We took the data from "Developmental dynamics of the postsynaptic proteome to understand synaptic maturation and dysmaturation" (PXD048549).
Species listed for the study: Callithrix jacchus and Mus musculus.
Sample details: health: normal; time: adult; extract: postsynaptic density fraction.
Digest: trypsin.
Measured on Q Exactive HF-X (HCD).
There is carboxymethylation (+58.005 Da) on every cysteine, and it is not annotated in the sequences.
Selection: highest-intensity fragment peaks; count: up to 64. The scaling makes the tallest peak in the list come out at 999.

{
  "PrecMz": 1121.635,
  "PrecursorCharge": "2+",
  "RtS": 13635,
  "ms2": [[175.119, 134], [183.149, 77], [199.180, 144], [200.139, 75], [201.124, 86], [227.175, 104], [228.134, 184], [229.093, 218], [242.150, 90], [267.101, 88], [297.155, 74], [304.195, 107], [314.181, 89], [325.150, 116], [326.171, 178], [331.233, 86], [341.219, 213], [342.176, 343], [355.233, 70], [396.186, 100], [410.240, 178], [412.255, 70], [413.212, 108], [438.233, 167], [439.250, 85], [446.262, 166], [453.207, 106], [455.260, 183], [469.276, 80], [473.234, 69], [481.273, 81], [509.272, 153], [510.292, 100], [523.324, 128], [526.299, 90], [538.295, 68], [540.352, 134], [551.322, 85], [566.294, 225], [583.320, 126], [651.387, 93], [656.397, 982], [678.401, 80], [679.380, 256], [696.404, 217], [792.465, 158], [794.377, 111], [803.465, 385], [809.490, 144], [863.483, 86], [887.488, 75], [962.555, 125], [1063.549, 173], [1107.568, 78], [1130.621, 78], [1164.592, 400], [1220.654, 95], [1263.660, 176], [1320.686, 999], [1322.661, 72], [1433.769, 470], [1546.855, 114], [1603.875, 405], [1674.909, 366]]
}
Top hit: LINGGIAGLIGVTCVFPIDLAK (very high)
Mods: only the fixed ones; Formula: C103H172N24O29S; Calculated monoisotopic mass: 2241.2443 Da; Share of listed intensity explained: 70%; Backbone bonds with an ion: 15 of 21; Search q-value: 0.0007; Stretches of unproven order: C14-V15, P17-I18, L20-K22
Annotated peaks: 331.233 -> y3, 446.262 -> y4, 656.397 -> y6, 803.465 -> y7, 1063.549 -> y9, 1164.592 -> y10, 1263.660 -> y11, 1320.686 -> y12, 1433.769 -> y13, 1546.855 -> y14, 1603.875 -> y15, 1674.909 -> y16, 227.175 -> b2, 341.219 -> b3, 455.260 -> b5, 696.404 -> b8, 809.490 -> b9, 200.139 -> y2-H2O, 201.124 -> y2-NH3, 438.233 -> b5-NH3, 551.322 -> b6-NH3, 679.380 -> b8-NH3, 792.465 -> b9-NH3, 199.180 -> a2, 228.134 -> IN internal, 229.093 -> NGG internal, 242.150 -> GIA internal, 326.171 -> PID internal, 342.176 -> INGG internal, 355.233 -> IAGL internal, 510.292 -> PIDLA internal